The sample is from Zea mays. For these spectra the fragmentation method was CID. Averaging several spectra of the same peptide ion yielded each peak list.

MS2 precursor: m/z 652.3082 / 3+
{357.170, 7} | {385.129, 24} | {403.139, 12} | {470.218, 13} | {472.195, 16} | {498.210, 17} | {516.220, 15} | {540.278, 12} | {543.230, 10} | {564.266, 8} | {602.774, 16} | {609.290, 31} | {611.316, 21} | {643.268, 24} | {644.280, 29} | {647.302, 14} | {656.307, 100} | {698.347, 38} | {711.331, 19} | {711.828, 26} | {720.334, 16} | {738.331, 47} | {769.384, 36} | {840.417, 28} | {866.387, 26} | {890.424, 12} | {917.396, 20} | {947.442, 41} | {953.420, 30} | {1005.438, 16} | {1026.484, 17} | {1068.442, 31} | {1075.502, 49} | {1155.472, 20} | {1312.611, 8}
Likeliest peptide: EASDLQPSTGEAASADIHR
Estimated confidence: almost certain
Next best: none
Mods: none; Formula: C79H127N25O33; Theoretical neutral mass: 1953.9028 Da; Cleavages seen: 11 of 18
Fragment annotation:
int(DLQ) 357.170
b_4-H2O 385.129
b_4 403.139
int(PSTGE) 472.195
b_5-H2O 498.210
b_5 516.220
y_4 540.278
int(PSTGEA) 543.230
y_11++ 564.266
y_18+++ 609.290
y_5 611.316
b_6 644.280
y_13-H2O++ 647.302
y_13++ 656.307
y_6 698.347
y_14-H2O++ 711.331
y_14-NH3++ 711.828
y_14++ 720.334
y_7 769.384
y_8 840.417
y_10 1026.484